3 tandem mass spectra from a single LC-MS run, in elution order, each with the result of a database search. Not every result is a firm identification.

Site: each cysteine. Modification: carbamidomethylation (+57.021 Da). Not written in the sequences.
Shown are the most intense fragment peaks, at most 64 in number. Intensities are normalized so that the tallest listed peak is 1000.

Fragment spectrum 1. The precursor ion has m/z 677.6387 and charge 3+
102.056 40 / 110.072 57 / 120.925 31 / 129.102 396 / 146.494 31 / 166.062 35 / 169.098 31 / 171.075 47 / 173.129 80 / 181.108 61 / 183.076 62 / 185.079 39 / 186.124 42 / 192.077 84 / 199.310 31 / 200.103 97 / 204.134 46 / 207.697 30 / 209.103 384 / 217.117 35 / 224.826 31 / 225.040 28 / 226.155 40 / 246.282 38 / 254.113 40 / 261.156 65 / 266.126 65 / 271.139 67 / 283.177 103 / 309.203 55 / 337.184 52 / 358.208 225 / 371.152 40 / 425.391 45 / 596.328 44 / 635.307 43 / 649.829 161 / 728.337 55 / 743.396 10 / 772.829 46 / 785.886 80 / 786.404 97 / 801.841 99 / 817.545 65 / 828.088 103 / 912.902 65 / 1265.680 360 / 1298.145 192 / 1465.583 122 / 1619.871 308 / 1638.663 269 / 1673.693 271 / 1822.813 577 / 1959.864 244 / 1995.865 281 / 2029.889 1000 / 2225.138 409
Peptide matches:
#1 AHGYGEESEEERGLEPGKG | 90%
PTMs: none
Error: -1.7 ppm
Share of listed intensity explained: 30%
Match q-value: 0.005
Species: Homo sapiens
Peak labels:
204.134 y2
261.156 y3
358.208 y4
1822.813 y17
1959.864 y18
209.103 b2
266.126 b3
772.829 b14++
1673.693 b15
186.124 y2-H2O
635.307 y12-H2O++
181.108 a2
283.177 internal PGK
102.056 imm. E
110.072 imm. H

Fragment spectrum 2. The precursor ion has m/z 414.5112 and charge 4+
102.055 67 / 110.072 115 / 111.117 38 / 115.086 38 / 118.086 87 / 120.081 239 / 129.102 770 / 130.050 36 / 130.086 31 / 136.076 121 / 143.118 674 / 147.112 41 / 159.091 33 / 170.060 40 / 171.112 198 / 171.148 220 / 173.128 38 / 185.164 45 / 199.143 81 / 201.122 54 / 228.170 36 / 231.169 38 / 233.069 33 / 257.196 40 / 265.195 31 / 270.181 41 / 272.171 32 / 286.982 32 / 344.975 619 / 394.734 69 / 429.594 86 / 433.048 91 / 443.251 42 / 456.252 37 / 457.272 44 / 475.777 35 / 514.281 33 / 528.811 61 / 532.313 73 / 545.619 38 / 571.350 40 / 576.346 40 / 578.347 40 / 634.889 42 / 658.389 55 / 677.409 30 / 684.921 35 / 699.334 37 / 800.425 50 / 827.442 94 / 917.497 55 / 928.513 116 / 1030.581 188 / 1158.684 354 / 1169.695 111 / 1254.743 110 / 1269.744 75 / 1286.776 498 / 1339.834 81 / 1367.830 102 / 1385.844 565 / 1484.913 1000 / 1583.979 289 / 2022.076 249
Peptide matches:
#1 AVVVKKIETRDGKLV | 98%
PTMs: none
Error: +0.9 ppm
Share of listed intensity explained: 55%
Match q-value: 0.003
Peak labels:
118.086 y1
231.169 y2
394.734 y7++
917.497 y8
1030.581 y9
1158.684 y10
1286.776 y11
429.594 y11+++
1385.844 y12
1484.913 y13
1583.979 y14
171.112 b2
270.181 b3
514.281 y5-NH3
1269.744 y11-NH3
634.889 y11-H2O++
1367.830 y12-H2O
143.118 a2
171.148 internal VV-CO
199.143 internal VV
228.170 internal VK
257.196 internal KK
102.055 imm. E

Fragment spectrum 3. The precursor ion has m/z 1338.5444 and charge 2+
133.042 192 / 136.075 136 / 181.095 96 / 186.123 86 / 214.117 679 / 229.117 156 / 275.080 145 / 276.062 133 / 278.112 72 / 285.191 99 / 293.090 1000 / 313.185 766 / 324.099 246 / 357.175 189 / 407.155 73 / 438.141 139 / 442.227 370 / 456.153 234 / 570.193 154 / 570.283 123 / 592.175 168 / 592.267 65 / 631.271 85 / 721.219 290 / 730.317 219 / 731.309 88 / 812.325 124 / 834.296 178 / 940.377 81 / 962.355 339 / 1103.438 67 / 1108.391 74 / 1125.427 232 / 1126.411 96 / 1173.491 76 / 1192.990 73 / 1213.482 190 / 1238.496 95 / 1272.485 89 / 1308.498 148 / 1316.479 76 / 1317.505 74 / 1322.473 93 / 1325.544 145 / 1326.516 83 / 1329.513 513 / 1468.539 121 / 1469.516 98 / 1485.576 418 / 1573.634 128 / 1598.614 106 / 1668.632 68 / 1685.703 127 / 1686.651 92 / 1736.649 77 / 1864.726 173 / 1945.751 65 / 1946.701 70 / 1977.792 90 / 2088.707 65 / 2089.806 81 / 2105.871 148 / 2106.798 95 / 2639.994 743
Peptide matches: no confident match

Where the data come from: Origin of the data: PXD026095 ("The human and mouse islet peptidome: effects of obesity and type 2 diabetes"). Organisms in this study: Homo sapiens and Mus musculus. No enzymatic digestion preceded the measurement of these peptides. Tandem mass spectra were obtained on Q Exactive.